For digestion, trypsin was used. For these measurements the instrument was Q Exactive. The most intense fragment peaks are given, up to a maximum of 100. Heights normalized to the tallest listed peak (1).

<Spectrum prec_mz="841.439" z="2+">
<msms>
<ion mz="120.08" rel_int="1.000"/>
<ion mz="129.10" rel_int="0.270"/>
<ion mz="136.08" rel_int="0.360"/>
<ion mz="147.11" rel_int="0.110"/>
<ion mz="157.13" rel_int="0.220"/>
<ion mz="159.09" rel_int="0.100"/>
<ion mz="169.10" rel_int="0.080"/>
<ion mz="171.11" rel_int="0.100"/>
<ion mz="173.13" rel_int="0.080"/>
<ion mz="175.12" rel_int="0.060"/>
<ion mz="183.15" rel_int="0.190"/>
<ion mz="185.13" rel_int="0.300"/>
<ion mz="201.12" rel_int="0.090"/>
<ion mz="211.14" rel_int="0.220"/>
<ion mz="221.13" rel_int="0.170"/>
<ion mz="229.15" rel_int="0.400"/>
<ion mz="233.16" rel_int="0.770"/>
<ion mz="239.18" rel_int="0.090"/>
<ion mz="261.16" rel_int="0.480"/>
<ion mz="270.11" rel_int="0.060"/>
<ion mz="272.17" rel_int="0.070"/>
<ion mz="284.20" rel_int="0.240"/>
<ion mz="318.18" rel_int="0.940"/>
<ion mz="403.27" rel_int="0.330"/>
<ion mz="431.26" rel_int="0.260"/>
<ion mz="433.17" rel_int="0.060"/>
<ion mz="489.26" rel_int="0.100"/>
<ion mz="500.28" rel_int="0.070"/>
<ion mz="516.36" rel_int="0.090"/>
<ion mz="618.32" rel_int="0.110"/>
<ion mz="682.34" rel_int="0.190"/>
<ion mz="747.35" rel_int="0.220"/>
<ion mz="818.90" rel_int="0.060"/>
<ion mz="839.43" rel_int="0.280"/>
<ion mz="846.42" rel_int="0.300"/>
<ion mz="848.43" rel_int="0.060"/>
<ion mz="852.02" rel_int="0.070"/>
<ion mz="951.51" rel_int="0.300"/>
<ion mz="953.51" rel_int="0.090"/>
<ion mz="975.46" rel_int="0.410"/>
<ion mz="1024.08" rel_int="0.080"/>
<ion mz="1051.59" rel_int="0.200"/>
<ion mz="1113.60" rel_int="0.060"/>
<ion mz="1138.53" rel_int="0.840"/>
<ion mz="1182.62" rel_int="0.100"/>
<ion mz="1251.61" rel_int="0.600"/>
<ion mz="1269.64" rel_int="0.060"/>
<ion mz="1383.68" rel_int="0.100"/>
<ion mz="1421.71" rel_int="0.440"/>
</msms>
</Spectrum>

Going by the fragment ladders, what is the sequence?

In neutral form, the 2+ precursor at m/z 841.439 has a mass of 1680.863 Da.

y ions: C-terminus first, starting mass water plus a proton (19.018):
y1 147.11: +128.09 = K
y 489.26: +342.15 = a gap, left open
y 618.32: +129.06 = E
y 747.35: +129.03 = E
y 846.42: +99.07 = V
y 975.46: +129.04 = E
y 1138.53: +163.07 = Y
y 1251.61: +113.08 = L/I
y 1421.71: +170.10 = a gap (could be A + V, or G + L/I, in either order)
What remains between the final y ion and the whole peptide (MH+)? 260.16 = a gap (could be F + L/I, in either order)

Reading the b ions from the N-terminus, with a proton (1.007) as the start:
b2 261.16: +260.15 = a gap (could be F + L/I, in either order)
b3 318.18: +57.02 = G
b4 431.26: +113.08 = L/I

Result: [260.15 Da]GLLYEVEE[342.15 Da]K, incomplete where a mass is shown. Read L as L or I.

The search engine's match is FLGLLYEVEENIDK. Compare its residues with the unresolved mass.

FL weighs 260.152, for the gap of 260.15.
NID weighs 342.154, for the gap of 342.15.
Its calculated mass is 1680.861 Da, and the precursor gives 1680.863.

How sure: very high
What each peak is:
  147.11 y1 +K
  489.26 y4 +NID
  618.32 y5 +E
  747.35 y6 +E
  846.42 y7 +V
  975.46 y8 +E
  1138.53 y9 +Y
  1251.61 y10 +L
  1421.71 y12 +GL
  261.16 b2 +FL
  318.18 b3 +G
  431.26 b4 +L
  129.10 y1-18
  233.16 a2
  403.27 a4
  171.11 int. LG
  284.20 int. LGL
  120.08 imm. F
  136.08 imm. Y